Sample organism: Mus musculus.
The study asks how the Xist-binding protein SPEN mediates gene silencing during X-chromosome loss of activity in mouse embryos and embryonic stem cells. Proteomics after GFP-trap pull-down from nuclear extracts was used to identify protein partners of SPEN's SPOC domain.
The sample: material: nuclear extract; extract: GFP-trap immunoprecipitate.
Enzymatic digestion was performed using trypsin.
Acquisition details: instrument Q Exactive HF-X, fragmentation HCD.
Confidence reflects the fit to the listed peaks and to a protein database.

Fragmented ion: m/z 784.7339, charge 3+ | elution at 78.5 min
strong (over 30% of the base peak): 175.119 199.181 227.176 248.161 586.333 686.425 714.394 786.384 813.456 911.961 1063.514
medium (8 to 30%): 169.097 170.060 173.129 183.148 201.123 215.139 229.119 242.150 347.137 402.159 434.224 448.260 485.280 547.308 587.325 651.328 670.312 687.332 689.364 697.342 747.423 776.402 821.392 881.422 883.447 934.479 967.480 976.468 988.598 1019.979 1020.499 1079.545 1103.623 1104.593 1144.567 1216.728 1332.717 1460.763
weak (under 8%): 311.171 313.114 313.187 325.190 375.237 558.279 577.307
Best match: LLSSEGSSMEDIDLKSILGETK
Confidence in the match: very strong, 99%
PTMs: none | Mass error: +0.9 ppm | Explained intensity: 39% | Bond coverage: 13 of 21 | Protein: Chromodomain-helicase-DNA-binding protein 1-like (Chd1l, Q9CXF7) | Organism: Mus musculus | Measured neutral mass: 2351.180 Da | Order not shown by the fragments: S7-M9, E10-D11, L14-K15, S16-I17, G19-E20, T21-K22
Identified fragments:
- 199.181: a2
- 227.176: b2
- 911.961: y17²⁺
- 1063.514: y20²⁺
- 248.161: y2
- 747.423: y7
- 434.224: y4
- 547.308: y5
- 976.468: y18²⁺
- 988.598: y9
- 883.447: y16²⁺
- 967.480: y18-H2O²⁺
- 1019.979: y19²⁺
- 1103.623: y10
- 1216.728: y11
- 1460.763: y13